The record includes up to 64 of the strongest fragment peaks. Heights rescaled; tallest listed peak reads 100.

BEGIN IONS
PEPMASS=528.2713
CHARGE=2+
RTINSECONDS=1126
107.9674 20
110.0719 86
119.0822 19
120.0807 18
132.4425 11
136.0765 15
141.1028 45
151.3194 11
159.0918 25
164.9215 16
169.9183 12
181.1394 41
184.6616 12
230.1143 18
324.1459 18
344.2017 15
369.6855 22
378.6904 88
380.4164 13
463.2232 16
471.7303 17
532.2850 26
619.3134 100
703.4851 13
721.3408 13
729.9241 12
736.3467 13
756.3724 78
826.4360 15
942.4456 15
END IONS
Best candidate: IWHSSTYR(+6.02) (near certain)
Formula: C42[13C]6H68N14O13
Mass error: -1.1 ppm
Share of listed intensity explained: 66%
Bond coverage: 6 of 7
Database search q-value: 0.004
Protein match: Coatomer subunit beta' (COPB2, P35606)
Order taken from the database: S5-T6
Identified fragments:
y5: 619.31
y6^2: 378.69
imm. H: 110.07
y6: 756.37
y1: 181.14
y4: 532.29
imm. W: 159.09
y6-18^2: 369.69
int WH: 324.15
y7^2: 471.73
y7: 942.45
imm. Y: 136.08
y2: 344.20

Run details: Species sampled: Homo sapiens. Recorded for this sample: strain: SNU-16; material: cells; health: stomach cancer; fraction: fraction 6. Cleavage enzyme: trypsin. The mass spectrometer used was Q Exactive, with HCD as the fragmentation method.